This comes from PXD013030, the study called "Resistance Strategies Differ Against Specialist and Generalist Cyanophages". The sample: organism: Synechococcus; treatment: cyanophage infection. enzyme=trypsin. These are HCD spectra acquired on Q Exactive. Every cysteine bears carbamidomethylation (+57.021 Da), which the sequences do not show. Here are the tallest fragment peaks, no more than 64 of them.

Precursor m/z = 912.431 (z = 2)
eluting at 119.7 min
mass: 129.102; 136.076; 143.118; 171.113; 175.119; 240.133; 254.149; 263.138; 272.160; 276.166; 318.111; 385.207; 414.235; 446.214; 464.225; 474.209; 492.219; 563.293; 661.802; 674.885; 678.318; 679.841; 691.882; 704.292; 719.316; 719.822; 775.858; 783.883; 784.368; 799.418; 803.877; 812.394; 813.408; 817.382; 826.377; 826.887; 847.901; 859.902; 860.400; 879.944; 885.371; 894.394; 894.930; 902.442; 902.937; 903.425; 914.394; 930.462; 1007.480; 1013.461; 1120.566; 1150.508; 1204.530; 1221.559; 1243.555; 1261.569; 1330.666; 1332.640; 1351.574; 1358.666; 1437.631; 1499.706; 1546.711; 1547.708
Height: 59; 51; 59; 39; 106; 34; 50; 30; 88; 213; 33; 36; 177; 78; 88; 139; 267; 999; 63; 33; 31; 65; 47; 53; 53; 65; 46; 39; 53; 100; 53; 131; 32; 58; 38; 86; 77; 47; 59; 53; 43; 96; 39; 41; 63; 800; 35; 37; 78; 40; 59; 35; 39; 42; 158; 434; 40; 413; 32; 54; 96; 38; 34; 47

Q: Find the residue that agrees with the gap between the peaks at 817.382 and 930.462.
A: It works out to 113.080, which fits leucine or isoleucine (L/I) (residue mass 113.084).

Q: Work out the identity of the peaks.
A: 175.119 [y1 +R]; 563.293 [y5]; 678.318 [y6 +D]; 894.394 [y8 +SE]; 1007.480 [y9 +L]; 1120.566 [y10 +I]; 1332.640 [y12 +PD]; 783.883 [y14++ +PH]; 812.394 [y15++ +G]; 847.901 [y16++ +A]; 492.219 [b5]; 704.292 [b7 +PD]; 817.382 [b8 +I]; 930.462 [b9 +L]; 1261.569 [b12 +SED]; 803.877 [y15-NH3++]; 474.209 [b5-H2O]; 1243.555 [b12-H2O]; 464.225 [a5]; 903.425 [precursor-H2O++]; 136.076 [imm. Y]

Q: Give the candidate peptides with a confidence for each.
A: EAGPHPDILSEDPAGYR
Chance of being right: 99%

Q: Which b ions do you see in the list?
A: b5, b7, b8, b9 and b12.

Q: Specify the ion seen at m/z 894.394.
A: m/z 894.394 is y8: the last 8 residues (SEDPAGYR), charge 1+.

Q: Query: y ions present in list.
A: y1, y5, y6, y8, y9, y10, y12, y14, y15 and y16.